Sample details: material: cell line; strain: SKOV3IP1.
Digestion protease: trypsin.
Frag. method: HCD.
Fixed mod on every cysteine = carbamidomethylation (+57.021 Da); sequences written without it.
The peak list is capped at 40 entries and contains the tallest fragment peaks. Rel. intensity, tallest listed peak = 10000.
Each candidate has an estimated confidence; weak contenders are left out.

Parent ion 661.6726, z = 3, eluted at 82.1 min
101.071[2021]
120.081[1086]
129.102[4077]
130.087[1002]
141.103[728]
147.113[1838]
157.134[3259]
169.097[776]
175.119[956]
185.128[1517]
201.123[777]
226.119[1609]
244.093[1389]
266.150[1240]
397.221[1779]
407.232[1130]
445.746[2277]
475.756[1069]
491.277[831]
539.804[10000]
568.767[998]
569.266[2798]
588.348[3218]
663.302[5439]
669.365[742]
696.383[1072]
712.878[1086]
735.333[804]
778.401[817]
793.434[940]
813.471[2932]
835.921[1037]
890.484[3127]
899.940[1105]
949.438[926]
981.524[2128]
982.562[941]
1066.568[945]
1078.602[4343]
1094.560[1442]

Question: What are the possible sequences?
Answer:
1. ALQDMSSTAPPAPQPSTRK [0.99]

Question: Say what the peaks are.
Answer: y1 at 147.113; y5 at 588.348; y7++ at 407.232; y9++ at 491.277; y10 at 1078.602; y10++ at 539.804; y13++ at 669.365; y14++ at 712.878; y15++ at 778.401; y16++ at 835.921; y17++ at 899.940; b2 at 185.128; y1-H2O at 129.102; y1-NH3 at 130.087; a2 at 157.134; int. AP-CO at 141.103; int. AP at 169.097; int. PQ at 226.119; int. QD at 244.093; int. APP at 266.150; Q immonium at 101.071